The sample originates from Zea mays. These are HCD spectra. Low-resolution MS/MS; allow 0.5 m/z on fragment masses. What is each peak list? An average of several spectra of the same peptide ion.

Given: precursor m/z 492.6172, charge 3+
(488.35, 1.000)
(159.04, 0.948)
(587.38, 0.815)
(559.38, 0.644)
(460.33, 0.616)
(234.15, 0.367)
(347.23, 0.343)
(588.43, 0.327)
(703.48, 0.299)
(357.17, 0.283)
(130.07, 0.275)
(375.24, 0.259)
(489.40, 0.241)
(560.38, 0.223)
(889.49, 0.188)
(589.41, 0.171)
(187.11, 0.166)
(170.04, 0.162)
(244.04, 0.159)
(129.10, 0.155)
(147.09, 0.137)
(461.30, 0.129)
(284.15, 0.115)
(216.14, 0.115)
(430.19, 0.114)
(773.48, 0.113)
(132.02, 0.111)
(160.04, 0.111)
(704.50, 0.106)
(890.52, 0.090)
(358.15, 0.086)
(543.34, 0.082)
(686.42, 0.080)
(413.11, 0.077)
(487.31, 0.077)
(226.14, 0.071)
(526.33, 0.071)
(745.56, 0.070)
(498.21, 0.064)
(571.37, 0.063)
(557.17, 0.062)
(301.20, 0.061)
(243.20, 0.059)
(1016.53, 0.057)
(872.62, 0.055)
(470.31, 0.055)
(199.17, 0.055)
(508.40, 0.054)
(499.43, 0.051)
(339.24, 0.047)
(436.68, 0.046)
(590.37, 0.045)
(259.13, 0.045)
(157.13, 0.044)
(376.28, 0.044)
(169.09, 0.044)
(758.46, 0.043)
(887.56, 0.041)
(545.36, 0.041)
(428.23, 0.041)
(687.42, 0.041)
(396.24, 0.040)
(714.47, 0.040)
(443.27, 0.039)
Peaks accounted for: 147.09 y1; 234.15 y2; 347.23 y3; 460.33 y4; 589.41 y5; 703.48 y6; 889.49 y7; 375.24 b3; 488.35 b4; 587.38 b5; 773.48 b6; 887.56 b7; 1016.53 b8; 130.07 y1-NH3; 216.14 y2-H2O; 443.27 y4-NH3; 571.37 y5-H2O; 686.42 y6-NH3; 357.17 b3-H2O; 470.31 b4-H2O; 559.38 a5; 129.10 a1 or y1-H2O; 159.04 imm W; 358.15 b3-H2O isotope; 376.28 b3 isotope; 461.30 y4 isotope; 489.40 b4 isotope; 588.43 b5 isotope; 590.37 y5 isotope; 687.42 y6-NH3 isotope; 704.50 y6 isotope; 890.52 y7 isotope
Candidates, best first:
1) RFALVWNEIISK, very high
Mods: none
Calculated mass: 1474.8296 Da
Bonds covered: 9 of 11
Order taken from the database: R1-A3